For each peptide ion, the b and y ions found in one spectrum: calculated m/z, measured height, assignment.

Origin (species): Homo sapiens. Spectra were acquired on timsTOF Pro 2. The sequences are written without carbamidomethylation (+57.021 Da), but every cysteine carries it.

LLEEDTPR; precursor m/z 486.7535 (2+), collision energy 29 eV
227.175 29 b2
373.219 34 y3
488.246 22 y4
617.289 37 y5
701.335 36 b6
746.332 100 y6
859.416 12 y7

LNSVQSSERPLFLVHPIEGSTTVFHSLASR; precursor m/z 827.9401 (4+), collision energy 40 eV
228.134 18 b2
315.166 13 b3
333.188 8 y3
335.685 6 y6^2+
409.219 16 y7^2+
446.272 33 y4
458.754 10 y8^2+
501.254 6 b9^2+
509.277 15 y9^2+
533.304 100 y5
549.781 11 b10^2+
559.801 15 y10^2+
603.317 3 y11^2+
631.828 14 y12^2+
670.363 40 y6
679.857 20 b12^2+
696.349 28 y13^2+
736.399 7 b13^2+
752.891 10 y14^2+
801.418 20 y15^2+
817.432 26 y7
854.462 9 b15^2+
869.947 7 y16^2+
902.989 14 b16^2+
916.500 2 y8
919.481 21 y17^2+
976.023 22 y18^2+
1001.501 6 b9
1017.548 13 y9
1024.052 11 b18^2+
1052.563 18 b19^2+
1096.079 7 b20^2+
1098.554 6 b10
1118.595 10 y10
1146.603 4 b21^2+
1197.127 5 b22^2+
1205.627 3 y11
1211.638 6 b11
1232.677 8 y22^2+
1246.661 15 b23^2+
1262.649 10 y12
1320.195 6 b24^2+
1358.706 6 b12
1391.691 3 y13
1471.790 14 b13
1504.775 12 y14
1570.859 7 b14
1601.828 5 y15

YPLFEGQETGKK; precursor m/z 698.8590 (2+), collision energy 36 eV
261.123 42 b2
275.208 29 y2
332.229 9 y3
374.207 26 b3
433.277 55 y4
521.276 30 b4
562.320 31 y5
650.318 26 b5
690.378 11 y6
707.340 18 b6
747.400 100 y7
835.398 22 b7
876.442 40 y8
964.441 16 b8
1023.511 84 y9
1065.489 11 b9
1122.510 10 b10
1136.595 46 y10
1233.647 14 y11
1250.605 12 b11

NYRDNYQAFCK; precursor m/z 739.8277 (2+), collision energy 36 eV
307.143 61 y2
434.215 54 b3
454.212 60 y3
525.249 55 y4
549.242 100 b4
653.308 11 y5
663.284 47 b5
816.371 61 y6
826.348 38 b6
954.406 66 b7
1025.443 72 b8
1045.441 48 y8
1172.512 59 b9

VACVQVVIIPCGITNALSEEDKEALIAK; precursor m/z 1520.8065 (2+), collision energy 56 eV
331.234 74 y3
644.398 59 y6
657.339 71 b6
772.493 71 y7
982.575 88 b9
1145.605 100 y10

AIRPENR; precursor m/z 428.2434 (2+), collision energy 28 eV
289.162 6 y2
341.230 32 b3
418.204 26 y3
438.282 33 b4
515.257 100 y4
567.325 55 b5
681.368 18 b6

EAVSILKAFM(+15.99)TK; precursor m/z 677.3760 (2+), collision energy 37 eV
300.155 82 b3
387.187 32 b4
500.271 97 b5
613.301 46 y5
613.356 20 b6
741.396 100 y6
741.451 10 b7
812.488 24 b8
854.480 57 y7
967.565 39 y8
1207.639 18 b11

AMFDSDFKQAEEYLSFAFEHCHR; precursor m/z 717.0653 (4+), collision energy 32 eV
478.711 27 y7^2+
552.246 38 y8^2+
609.267 100 y4
652.304 58 y10^2+
733.835 53 y11^2+
798.357 89 y12^2+
898.396 85 y14^2+
956.416 31 y7
962.426 61 y15^2+
1026.473 66 y16^2+
1070.461 25 b9
1201.037 48 y19^2+
1562.647 28 b13
1595.706 31 y12

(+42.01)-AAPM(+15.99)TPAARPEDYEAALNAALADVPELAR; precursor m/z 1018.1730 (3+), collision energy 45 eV
359.240 24 y3
429.180 7 b4
488.283 32 y4
492.280 17 y9^2+
530.228 35 b5
585.336 100 y5
633.793 21 b12^2+
676.880 13 y13^2+
684.404 52 y6
698.318 5 b7
715.324 25 b13^2+
769.355 32 b8
779.846 27 b14^2+
799.431 55 y7
815.364 55 b15^2+
850.883 24 b16^2+
870.468 43 y8
893.970 12 y17^2+
907.425 5 b17^2+
925.456 13 b9
951.484 26 y18^2+
983.552 28 y9
999.965 50 b19^2+
1035.484 6 b20^2+
1054.589 31 y10
1092.026 19 b21^2+
1125.626 28 y11
1151.551 5 b11
1239.669 12 y12
1262.146 24 y24^2+
1266.578 11 b12
1312.669 10 y25^2+
1352.753 37 y13
1386.187 5 y26^2+
1429.642 5 b13
1434.714 19 y27^2+
1558.684 11 b14
1629.721 11 b15

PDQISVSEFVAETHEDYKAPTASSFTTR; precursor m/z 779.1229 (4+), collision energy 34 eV
341.146 72 b3
454.230 75 b4
484.246 51 y9^2+
519.764 46 y10^2+
524.283 13 y4
541.262 28 b5
583.812 13 y11^2+
611.315 59 y5
640.330 14 b6
665.344 27 y12^2+
698.347 100 y6
722.857 73 y13^2+
769.384 13 y7
835.389 86 b15^2+
855.908 31 y15^2+
856.405 57 b8
870.432 31 y8
892.902 47 b16^2+
906.432 29 y16^2+
967.484 60 y9
970.953 40 y17^2+
974.434 31 b17^2+
1006.471 61 y18^2+
1038.521 63 y10
1056.006 12 y19^2+
1074.000 30 b19^2+
1122.526 33 b20^2+
1129.540 27 y20^2+
1237.577 71 y22^2+
1330.627 47 y24^2+